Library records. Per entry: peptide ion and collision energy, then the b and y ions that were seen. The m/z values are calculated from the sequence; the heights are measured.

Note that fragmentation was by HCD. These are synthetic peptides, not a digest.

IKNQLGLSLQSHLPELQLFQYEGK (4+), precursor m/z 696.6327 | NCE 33
m/z: 1432.827 Int.: 1086 = b13
m/z: 1351.689 Int.: 555 = y11
m/z: 1012.510 Int.: 861 = y8
m/z: 1007.078 Int.: 846 = b18^2
m/z: 950.536 Int.: 4524 = b17^2
m/z: 886.507 Int.: 3833 = b16^2
m/z: 884.451 Int.: 5459 = y7
m/z: 829.965 Int.: 10000 = b15^2
m/z: 771.367 Int.: 8457 = y6
m/z: 767.477 Int.: 652 = b7
m/z: 716.917 Int.: 2700 = b13^2
m/z: 660.375 Int.: 1448 = b12^2
m/z: 654.393 Int.: 659 = b6
m/z: 624.299 Int.: 3625 = y5
m/z: 597.372 Int.: 857 = b5
m/z: 496.240 Int.: 4448 = y4
m/z: 386.187 Int.: 982 = y6^2
m/z: 356.229 Int.: 499 = b3
m/z: 333.177 Int.: 1481 = y3
m/z: 242.186 Int.: 1117 = b2
m/z: 204.134 Int.: 2522 = y2
m/z: 147.113 Int.: 1211 = y1

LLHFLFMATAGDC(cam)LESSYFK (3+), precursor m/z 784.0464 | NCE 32
m/z: 1276.551 Int.: 2494 = y11
m/z: 1205.514 Int.: 8896 = y10
m/z: 1148.493 Int.: 1672 = y9
m/z: 1033.466 Int.: 6470 = y8
m/z: 973.533 Int.: 5986 = b8
m/z: 902.496 Int.: 5288 = b7
m/z: 873.435 Int.: 7666 = y7
m/z: 771.455 Int.: 6934 = b6
m/z: 760.351 Int.: 10000 = y6
m/z: 631.309 Int.: 6465 = y5
m/z: 624.387 Int.: 4458 = b5
m/z: 544.277 Int.: 2432 = y4
m/z: 511.303 Int.: 3264 = b4
m/z: 457.245 Int.: 3032 = y3
m/z: 364.234 Int.: 4541 = b3
m/z: 294.181 Int.: 5195 = y2
m/z: 227.175 Int.: 5264 = b2
m/z: 147.113 Int.: 7988 = y1

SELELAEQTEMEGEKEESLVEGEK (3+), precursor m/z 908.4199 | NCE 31
m/z: 1823.822 Int.: 540 = y16
m/z: 1593.731 Int.: 959 = y14
m/z: 1462.691 Int.: 1337 = y13
m/z: 1333.648 Int.: 2729 = y12
m/z: 1276.627 Int.: 774 = y11
m/z: 1261.562 Int.: 433 = b11
m/z: 1254.089 Int.: 424 = y22^2
m/z: 1197.547 Int.: 1165 = y21^2
m/z: 1147.584 Int.: 1517 = y10
m/z: 1133.026 Int.: 2456 = y20^2
m/z: 1130.521 Int.: 409 = b10
m/z: 1076.484 Int.: 4062 = y19^2
m/z: 1040.965 Int.: 2438 = y18^2
m/z: 1019.489 Int.: 2101 = y9
m/z: 1001.479 Int.: 755 = b9
m/z: 976.444 Int.: 1439 = y17^2
m/z: 912.414 Int.: 2123 = y16^2
m/z: 890.447 Int.: 1400 = y8
m/z: 861.891 Int.: 675 = y15^2
m/z: 797.369 Int.: 954 = y14^2
m/z: 761.404 Int.: 1451 = y7
m/z: 667.328 Int.: 858 = y12^2
m/z: 572.293 Int.: 721 = b5
m/z: 561.288 Int.: 1967 = y5
m/z: 462.219 Int.: 3240 = y4
m/z: 459.209 Int.: 2837 = b4
m/z: 333.177 Int.: 3484 = y3
m/z: 330.166 Int.: 4683 = b3
m/z: 276.155 Int.: 624 = y2
m/z: 217.082 Int.: 10000 = b2
m/z: 147.113 Int.: 1797 = y1

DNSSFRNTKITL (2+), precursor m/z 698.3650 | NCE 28
m/z: 1166.653 Int.: 220 = y10
m/z: 1163.580 Int.: 1232 = b10
m/z: 1079.621 Int.: 297 = y9
m/z: 1050.496 Int.: 3206 = b9
m/z: 992.589 Int.: 202 = y8
m/z: 922.401 Int.: 1830 = b8
m/z: 845.520 Int.: 139 = y7
m/z: 707.311 Int.: 355 = b6
m/z: 640.852 Int.: 1273 = y11^2
m/z: 632.818 Int.: 3367 = b11^2
m/z: 583.830 Int.: 436 = y10^2
m/z: 582.294 Int.: 10000 = b10^2
m/z: 540.314 Int.: 102 = y9^2
m/z: 525.752 Int.: 1877 = b9^2
m/z: 496.798 Int.: 44 = y8^2
m/z: 474.329 Int.: 271 = y4
m/z: 461.704 Int.: 127 = b8^2
m/z: 404.141 Int.: 125 = b4
m/z: 346.234 Int.: 507 = y3
m/z: 317.109 Int.: 565 = b3
m/z: 233.150 Int.: 3342 = y2
m/z: 230.077 Int.: 1821 = b2
m/z: 132.102 Int.: 230 = y1

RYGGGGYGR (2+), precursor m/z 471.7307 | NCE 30
m/z: 786.353 Int.: 10000 = y8
m/z: 768.342 Int.: 5000 = b8
m/z: 711.321 Int.: 3875 = b7
m/z: 623.290 Int.: 5391 = y7
m/z: 548.258 Int.: 4238 = b6
m/z: 491.236 Int.: 1039 = b5
m/z: 175.119 Int.: 7090 = y1